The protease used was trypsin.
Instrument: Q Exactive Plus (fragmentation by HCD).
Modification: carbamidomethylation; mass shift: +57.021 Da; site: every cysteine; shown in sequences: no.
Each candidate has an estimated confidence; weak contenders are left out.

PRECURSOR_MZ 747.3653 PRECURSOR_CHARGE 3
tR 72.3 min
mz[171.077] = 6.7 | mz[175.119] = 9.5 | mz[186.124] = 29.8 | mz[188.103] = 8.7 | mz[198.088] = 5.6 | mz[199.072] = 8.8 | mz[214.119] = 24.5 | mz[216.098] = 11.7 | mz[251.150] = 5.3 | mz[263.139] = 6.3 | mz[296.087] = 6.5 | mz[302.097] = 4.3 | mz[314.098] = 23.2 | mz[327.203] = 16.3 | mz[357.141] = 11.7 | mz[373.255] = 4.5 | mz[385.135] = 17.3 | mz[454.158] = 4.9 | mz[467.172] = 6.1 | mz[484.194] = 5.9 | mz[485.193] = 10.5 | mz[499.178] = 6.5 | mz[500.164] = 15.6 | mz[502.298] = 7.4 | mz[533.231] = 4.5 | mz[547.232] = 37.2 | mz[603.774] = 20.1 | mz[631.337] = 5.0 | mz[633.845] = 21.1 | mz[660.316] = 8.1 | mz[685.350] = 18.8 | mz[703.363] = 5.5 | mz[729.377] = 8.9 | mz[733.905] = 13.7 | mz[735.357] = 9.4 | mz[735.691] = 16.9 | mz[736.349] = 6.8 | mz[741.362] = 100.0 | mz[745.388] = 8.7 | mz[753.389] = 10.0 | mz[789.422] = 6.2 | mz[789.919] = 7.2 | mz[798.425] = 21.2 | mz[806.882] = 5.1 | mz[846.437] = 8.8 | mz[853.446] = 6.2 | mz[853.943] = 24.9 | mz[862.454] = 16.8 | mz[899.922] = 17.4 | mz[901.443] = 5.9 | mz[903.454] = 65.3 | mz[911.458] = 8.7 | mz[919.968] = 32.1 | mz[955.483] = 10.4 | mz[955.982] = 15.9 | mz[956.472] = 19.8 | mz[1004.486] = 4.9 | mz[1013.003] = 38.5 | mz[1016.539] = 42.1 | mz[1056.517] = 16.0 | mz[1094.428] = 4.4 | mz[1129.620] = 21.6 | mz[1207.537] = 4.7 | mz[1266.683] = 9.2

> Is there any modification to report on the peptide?
No modifications to list.

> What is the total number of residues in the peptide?
20 residues long.

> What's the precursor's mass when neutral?
2239.074 Da = 3 × (m/z − 1.00728).

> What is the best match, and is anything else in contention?
QSDADQESIHLLGTNEEVVR
Confidence: 99%

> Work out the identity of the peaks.
y1 at 175.119, y3 at 373.255, y4 at 502.298, y5 at 631.337, y6 at 745.388, y7 at 846.437, y8 at 903.454, y9 at 1016.539, y10 at 1129.620, y11 at 1266.683, y11^2 at 633.845, y13^2 at 733.905, y14^2 at 798.425, y15^2 at 862.454, y16^2 at 919.968, y17^2 at 955.483, y18^2 at 1013.003, y19^2 at 1056.517, b2 at 216.098, y14-18^2 at 789.422, y14-17^2 at 789.919, y15-18^2 at 853.446, y15-17^2 at 853.943, y16-17^2 at 911.458, y18-17^2 at 1004.486, b2-18 at 198.088, b2-17 at 199.072, b3-17 at 314.098, b4-17 at 385.135, b5-18 at 499.178, b5-17 at 500.164, b10-18^2 at 547.232, b11-18^2 at 603.774, b12-18^2 at 660.316, a2 at 188.103, precursor-18^3 at 741.362, int IH at 251.150, int DAD at 302.097, y17^2 M+1 at 955.982

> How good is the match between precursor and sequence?
Theoretical m/z = 747.3645, thus error = +1.1 ppm.

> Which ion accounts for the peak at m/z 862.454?
For m/z 862.454, the assignment is y15^2: the last 15 residues (QESIHLLGTNEEVVR), charge 2+.

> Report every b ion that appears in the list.
b2.